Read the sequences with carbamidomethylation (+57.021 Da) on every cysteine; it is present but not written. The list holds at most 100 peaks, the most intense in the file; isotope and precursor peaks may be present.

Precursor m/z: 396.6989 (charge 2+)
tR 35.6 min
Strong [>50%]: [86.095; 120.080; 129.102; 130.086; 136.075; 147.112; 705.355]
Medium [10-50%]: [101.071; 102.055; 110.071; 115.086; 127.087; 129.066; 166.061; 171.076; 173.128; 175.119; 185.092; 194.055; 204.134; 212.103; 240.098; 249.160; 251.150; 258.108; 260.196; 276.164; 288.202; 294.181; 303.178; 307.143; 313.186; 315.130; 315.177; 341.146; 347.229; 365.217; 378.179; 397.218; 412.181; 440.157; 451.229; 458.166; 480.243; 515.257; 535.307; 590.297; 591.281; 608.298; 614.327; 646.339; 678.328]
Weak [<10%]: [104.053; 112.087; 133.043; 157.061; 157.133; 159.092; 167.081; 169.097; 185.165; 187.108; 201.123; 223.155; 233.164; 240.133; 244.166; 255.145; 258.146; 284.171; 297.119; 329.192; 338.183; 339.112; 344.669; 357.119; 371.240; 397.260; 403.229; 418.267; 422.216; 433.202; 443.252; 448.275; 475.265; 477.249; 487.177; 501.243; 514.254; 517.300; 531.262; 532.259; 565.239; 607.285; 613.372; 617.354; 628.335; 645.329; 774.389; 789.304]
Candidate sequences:
* SPQDAFK	near certain
Modified residues: none; Theoretical neutral mass: 791.3814 Da; Error: +2.4 ppm; Intensity explained: 36%; Backbone bonds with an ion: 6 of 6; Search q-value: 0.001; Source protein: Methanethiol oxidase (g.33639, A0A1B6H0Q8)
Peaks accounted for:
  129.102 y1-H2O
  147.112 y1
  120.080 imm F
  130.086 y1-NH3
  705.355 y6
  591.281 y5-NH3
  608.298 y5
  480.243 y4
  294.181 y2
  315.130 internal QDA
  101.071 imm Q
  341.146 internal PQD
  412.181 internal PQDA
  365.217 y3
  590.297 y5-H2O
  185.092 b2
  167.081 b2-H2O
  344.669 y6-NH3++

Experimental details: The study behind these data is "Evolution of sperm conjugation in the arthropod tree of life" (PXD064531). Recorded for this sample: organism: Cuerna striata; material: spermatostyles (pooled from several males); extract: SDS-PAGE gel slice, in-gel tryptic digest; fraction: gel slice 3. enzyme=trypsin. Instrument: Orbitrap Fusion Lumos.